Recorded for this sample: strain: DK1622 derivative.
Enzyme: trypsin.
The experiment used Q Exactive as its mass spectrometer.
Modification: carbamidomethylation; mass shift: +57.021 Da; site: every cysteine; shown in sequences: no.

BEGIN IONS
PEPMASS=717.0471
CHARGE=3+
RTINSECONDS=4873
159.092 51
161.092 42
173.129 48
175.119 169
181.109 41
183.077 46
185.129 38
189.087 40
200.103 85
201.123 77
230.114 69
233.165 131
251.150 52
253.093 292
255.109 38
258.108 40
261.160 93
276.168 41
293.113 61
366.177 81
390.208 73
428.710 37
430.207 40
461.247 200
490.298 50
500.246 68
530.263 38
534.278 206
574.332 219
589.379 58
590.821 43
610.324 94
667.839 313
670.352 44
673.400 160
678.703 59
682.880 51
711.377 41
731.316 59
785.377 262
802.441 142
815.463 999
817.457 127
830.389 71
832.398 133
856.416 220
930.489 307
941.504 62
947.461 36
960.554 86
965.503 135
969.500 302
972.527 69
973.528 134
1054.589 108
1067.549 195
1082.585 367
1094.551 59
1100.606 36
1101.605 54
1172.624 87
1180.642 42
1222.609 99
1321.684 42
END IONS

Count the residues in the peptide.
Length: 19 residues.

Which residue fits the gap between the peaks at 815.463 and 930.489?
For a gap of 115.026, the match is aspartate (D), with residue mass 115.027.

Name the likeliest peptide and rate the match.
DRLN[Deamidated]AVDALLHDPEVTTLR
Certainty: 95%

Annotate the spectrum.
* 173.129 = int(VT-CO)
* 175.119 = y1+
* 185.129 = int(AL)
* 201.123 = int(VT)
* 251.150 = int(LH)
* 253.093 = int(HD)
* 255.109 = b2-NH3+
* 366.177 = int(LHD)
* 428.710 = b8++
* 490.298 = y4+
* 500.246 = b4+
* 534.278 = y9++
* 590.821 = y10++
* 610.324 = b11++
* 667.839 = b12++
* 670.352 = b6+
* 678.703 = y18+++
* 682.880 = y12++
* 711.377 = p-NH3+++
* 785.377 = b7+
* 815.463 = y7+
* 856.416 = b8+
* 930.489 = y8+
* 941.504 = a9+
* 969.500 = b9+
* 1054.589 = a10+
* 1067.549 = y9+
* 1082.585 = b10+
* 1180.642 = y10+